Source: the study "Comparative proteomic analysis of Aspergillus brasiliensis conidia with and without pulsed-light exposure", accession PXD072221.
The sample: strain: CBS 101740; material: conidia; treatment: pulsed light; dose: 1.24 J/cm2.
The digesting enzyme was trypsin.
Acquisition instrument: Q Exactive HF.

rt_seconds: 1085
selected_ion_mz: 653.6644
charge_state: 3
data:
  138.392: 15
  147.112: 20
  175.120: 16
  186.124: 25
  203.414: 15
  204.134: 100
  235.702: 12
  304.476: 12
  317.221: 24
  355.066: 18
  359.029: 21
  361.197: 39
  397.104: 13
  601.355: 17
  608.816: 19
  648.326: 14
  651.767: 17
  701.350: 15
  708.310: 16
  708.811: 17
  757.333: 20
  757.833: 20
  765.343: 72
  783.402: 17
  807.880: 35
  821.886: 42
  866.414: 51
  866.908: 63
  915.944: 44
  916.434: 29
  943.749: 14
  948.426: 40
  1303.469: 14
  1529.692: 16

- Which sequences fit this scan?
  KVNSEGEVRDEDGNLIGK
How sure: 0.99
Also possible: none

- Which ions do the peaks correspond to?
  147.112 (y1) | 186.124 (y2-H2O) | 204.134 (y2) | 317.221 (y3) | 701.350 (y13++) | 765.343 (b14++) | 821.886 (b15++) | 866.414 (y16++) | 915.944 (y17++) | 1529.692 (b14)